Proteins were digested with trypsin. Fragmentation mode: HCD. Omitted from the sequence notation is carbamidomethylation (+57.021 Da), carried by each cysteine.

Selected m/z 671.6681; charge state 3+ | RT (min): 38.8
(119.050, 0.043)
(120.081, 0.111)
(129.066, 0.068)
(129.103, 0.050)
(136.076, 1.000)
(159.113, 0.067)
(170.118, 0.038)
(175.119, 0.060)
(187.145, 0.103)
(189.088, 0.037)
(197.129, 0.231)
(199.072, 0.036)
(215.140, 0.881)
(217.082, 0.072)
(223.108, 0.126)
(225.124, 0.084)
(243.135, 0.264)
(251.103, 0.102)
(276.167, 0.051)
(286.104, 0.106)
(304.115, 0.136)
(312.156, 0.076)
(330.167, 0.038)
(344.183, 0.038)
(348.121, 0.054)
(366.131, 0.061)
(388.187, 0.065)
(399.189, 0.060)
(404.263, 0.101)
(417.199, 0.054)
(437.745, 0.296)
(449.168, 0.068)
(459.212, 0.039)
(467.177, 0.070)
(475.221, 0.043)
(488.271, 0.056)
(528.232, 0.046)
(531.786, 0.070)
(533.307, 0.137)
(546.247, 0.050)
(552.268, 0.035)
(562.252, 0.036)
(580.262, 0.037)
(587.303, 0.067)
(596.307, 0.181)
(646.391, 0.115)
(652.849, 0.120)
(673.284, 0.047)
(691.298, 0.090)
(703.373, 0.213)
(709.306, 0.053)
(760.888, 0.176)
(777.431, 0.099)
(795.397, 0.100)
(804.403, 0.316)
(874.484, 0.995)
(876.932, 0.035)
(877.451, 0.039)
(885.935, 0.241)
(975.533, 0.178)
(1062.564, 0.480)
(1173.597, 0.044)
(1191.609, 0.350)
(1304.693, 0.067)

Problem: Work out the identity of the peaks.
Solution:
* 404.263 = y3
* 533.307 = y4
* 646.391 = y5
* 777.431 = y6
* 874.484 = y7
* 437.745 = y7^2
* 975.533 = y8
* 488.271 = y8^2
* 1062.564 = y9
* 531.786 = y9^2
* 1191.609 = y10
* 596.307 = y10^2
* 1304.693 = y11
* 652.849 = y11^2
* 703.373 = y12^2
* 760.888 = y13^2
* 804.403 = y14^2
* 885.935 = y15^2
* 243.135 = b2
* 709.306 = b6
* 129.103 = y1-H2O
* 1173.597 = y10-H2O
* 587.303 = y10-H2O^2
* 795.397 = y14-H2O^2
* 876.932 = y15-H2O^2
* 225.124 = b2-H2O
* 388.187 = b3-H2O
* 475.221 = b4-H2O
* 691.298 = b6-H2O
* 215.140 = a2
* 189.088 = internal ST
* 348.121 = internal YSD-H2O
* 366.131 = internal YSD
* 459.212 = internal DTLE
* 136.076 = immonium Y

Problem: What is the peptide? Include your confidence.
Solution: {"EIYSDTLESTPMLEKEK": "probable"}

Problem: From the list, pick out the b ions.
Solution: b2 and b6.

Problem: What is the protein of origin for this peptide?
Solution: Inositol polyphosphate-5-phosphatase A (INPP5A, Q14642), residues 134 to 150.

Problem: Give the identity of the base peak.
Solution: m/z 136.076 represents immonium Y, namely the immonium ion of tyrosine.